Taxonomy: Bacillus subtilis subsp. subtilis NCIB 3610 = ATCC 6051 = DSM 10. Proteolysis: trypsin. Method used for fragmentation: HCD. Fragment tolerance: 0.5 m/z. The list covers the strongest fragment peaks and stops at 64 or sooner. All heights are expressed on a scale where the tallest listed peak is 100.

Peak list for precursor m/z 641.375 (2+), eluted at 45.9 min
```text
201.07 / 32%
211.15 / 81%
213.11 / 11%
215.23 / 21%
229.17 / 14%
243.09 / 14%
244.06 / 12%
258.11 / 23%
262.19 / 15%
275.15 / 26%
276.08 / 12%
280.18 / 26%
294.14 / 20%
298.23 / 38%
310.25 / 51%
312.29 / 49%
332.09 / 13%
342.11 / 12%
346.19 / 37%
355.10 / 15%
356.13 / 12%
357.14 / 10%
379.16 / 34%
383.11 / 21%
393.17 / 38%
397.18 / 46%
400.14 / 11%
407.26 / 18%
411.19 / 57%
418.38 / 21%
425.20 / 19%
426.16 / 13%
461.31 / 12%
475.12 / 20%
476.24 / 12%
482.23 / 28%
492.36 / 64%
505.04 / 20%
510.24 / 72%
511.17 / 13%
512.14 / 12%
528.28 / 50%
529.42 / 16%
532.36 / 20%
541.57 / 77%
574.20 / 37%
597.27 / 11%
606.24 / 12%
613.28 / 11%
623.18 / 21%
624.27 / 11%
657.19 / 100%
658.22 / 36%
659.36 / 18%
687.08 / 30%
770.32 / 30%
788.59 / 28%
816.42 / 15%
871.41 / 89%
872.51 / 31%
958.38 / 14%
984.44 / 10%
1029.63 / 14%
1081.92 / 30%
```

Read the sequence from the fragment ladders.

The precursor ion (m/z 641.375, charge 2+) has a neutral mass of 1280.735 Da.

Series: y; read from: C-terminus; start: water plus a proton (19.018):
y2 275.15: +256.13 = possibly K/Q + K/Q
y3 346.19: +71.04 = A
y4 461.31: +115.12 = D
y6 657.19: +195.88 = a gap, perhaps P + V
y7 770.32: +113.13 = L/I
y8 871.41: +101.09 = T
y9 984.44: +113.03 = L/I
Beyond the last y ion, up to the whole peptide (MH+): 297.30 = a gap, perhaps C(+57.02) + H

b series (read from the N-terminus; start 1.007, a proton):
b2 201.07: +200.06 = a gap, perhaps A + E, or L/I + S, or T + V
b3 298.23: +97.16 = P
b4 411.19: +112.96 = L/I

What the steps support is [200.06]PLTL[195.88]DA[256.13]; they leave the rest open. Any L could be I.

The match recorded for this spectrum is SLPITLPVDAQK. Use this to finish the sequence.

200.06 = SL (calculated 200.116)
195.88 = PV (calculated 196.121)
256.13 = QK (calculated 256.154)
Its calculated mass is 1280.734 Da, and the precursor gives 1280.735.

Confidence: near certain, 99%
Fragment ions: 201.07 is b2 | 258.11 is y2-NH3 | 275.15 is y2 | 280.18 is b3-H2O | 298.23 is b3 | 346.19 is y3 | 393.17 is b4-H2O | 411.19 is b4 | 461.31 is y4 | 541.57 is y10++ | 657.19 is y6 | 658.22 is y6 M+1 | 770.32 is y7 | 871.41 is y8 | 872.51 is y8 M+1 | 984.44 is y9